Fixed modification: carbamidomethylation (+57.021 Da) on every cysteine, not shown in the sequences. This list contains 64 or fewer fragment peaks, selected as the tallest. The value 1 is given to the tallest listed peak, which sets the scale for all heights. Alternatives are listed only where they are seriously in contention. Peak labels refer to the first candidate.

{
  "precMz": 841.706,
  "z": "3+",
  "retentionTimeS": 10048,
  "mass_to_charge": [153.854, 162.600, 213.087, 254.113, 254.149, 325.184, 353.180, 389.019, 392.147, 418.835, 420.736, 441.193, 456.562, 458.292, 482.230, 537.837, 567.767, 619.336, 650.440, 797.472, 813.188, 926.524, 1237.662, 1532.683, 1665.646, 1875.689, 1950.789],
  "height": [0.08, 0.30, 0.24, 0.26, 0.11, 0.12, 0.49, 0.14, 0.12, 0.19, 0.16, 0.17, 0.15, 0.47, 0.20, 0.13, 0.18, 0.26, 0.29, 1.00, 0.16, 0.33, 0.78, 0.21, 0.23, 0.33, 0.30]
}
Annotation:
m/z 458.292: y4
m/z 797.472: y7
m/z 926.524: y8
m/z 1237.662: y11
m/z 619.336: y11++
m/z 254.113: b3-H3PO4
m/z 353.180: b4-H3PO4
m/z 213.087: internal PD
m/z 441.193: internal PDVE
Putative IDs:
* [Acetyl]-AAS[Phospho]VEDEFEDAPDVEPLEPTLK (very likely)
Modifications: acetylation on the N-terminus and phosphorylation on S3 | Formula: C107H164N23O45P | Explained intensity: 54% | Bond coverage: 4 of 21 | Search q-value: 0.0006 | Source protein: ATPase asna1-like (LOC113101076, A0A6P6PKT1) | Protein positions: 2-23 | Residues the ladder does not order: A1-A11, P12-V14, P16-E18, P19-K22

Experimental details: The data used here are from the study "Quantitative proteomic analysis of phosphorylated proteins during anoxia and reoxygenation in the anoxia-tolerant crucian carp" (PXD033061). Species: Carassius carassius. Recorded for this sample: material: brain; extract: phosphopeptides (TiO2 enrichment). The protease here was trypsin. For these measurements the instrument was Q Exactive.